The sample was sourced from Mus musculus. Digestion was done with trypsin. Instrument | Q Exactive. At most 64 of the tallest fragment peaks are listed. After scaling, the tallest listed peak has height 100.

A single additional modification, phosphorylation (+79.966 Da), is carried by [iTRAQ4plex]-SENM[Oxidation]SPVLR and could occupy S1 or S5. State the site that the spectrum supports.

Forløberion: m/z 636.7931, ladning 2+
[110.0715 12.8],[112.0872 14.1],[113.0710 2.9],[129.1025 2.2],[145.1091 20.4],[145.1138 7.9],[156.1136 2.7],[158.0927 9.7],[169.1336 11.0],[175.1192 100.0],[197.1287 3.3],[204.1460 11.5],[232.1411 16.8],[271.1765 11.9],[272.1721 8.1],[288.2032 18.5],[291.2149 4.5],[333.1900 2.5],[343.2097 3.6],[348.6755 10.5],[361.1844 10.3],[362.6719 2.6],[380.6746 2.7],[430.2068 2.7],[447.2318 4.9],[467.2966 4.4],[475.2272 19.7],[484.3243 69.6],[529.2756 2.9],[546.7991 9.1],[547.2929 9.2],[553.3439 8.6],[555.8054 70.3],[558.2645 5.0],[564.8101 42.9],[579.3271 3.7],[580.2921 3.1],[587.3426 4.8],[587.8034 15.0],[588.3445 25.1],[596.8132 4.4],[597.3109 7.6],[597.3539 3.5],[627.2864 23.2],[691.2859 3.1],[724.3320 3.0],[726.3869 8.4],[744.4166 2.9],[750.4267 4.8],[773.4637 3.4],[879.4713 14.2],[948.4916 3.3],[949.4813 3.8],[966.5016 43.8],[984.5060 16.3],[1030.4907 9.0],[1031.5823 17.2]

Agreement with b1 at 232.1411, b2 at 361.1844 and b3 at 475.2272 is found for S5 but not for S1. So it is S5: [iTRAQ4plex]-SENM[Oxidation]S[Phospho]PVLR.

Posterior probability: 0.99
Assignments:
  112.0872 imm(R-NH3)
  145.1091 intact tag
  158.0927 y1-NH3
  169.1336 internal PV-CO
  175.1192 y1
  197.1287 internal PV
  204.1460 a1
  232.1411 b1
  271.1765 y2-NH3
  288.2032 y2
  333.1900 a2
  361.1844 b2
  447.2318 a3
  467.2966 y4-NH3
  475.2272 b3
  484.3243 y4
  553.3439 y5-H3PO4
  558.2645 b4-CH4SO
  587.8034 p-H3PO4^2
  691.2859 b5-H3PO4